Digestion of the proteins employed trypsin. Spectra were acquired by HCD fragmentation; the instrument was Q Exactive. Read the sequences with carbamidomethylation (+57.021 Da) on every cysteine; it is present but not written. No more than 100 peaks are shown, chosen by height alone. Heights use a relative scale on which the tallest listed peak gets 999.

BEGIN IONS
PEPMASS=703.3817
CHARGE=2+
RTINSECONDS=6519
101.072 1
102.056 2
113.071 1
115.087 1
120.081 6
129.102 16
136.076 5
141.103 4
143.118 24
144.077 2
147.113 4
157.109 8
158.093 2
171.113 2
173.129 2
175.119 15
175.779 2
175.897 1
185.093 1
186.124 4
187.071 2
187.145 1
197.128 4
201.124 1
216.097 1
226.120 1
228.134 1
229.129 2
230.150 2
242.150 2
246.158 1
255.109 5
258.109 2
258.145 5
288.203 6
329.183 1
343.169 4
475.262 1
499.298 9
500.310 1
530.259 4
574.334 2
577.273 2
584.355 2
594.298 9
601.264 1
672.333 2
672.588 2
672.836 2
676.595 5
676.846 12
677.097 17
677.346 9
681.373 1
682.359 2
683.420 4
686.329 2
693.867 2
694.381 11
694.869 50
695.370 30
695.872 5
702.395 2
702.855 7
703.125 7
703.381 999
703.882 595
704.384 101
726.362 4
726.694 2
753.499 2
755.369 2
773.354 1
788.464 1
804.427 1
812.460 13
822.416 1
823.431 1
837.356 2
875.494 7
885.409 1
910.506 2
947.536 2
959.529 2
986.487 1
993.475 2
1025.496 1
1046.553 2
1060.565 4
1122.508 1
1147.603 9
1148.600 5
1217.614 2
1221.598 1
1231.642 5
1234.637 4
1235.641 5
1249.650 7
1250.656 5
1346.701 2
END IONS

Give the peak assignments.
703.381 parent^2+, 703.882 parent^2+ iso1, 704.384 parent^2+ iso2, 694.869 parent-NH3^2+, 695.370 parent-NH3^2+ iso1, 175.119 y1, 812.460 b7, 694.381 parent-H2O^2+, 594.298 y5, 157.109 y1-H2O, 1249.650 y11, 120.081 F immonium, 1231.642 b11, 695.872 parent-NH3^2+ iso2, 1250.656 y11 iso1, 343.169 y3-NH3, 683.420 b6, 959.529 b8, 1046.553 b9, 577.273 y5-NH3, 158.093 y1-NH3, 102.056 E immonium, 229.129 y2-NH3, 584.355 b5, 101.072 Q immonium, 822.416 y7, 329.183 int SQL, 246.158 y2

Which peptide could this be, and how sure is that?
  RSQLVVEFSNAR | firm

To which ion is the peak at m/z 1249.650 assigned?
The signal at m/z 1249.650 corresponds to y11, namely the last 11 residues (SQLVVEFSNAR), charge 1+.

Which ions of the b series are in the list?
b5, b6, b7, b8, b9 and b11.

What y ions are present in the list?
y1, y2, y5, y7 and y11.

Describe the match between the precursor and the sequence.
With a calculated m/z of 703.3810, the error comes to +1.1 ppm.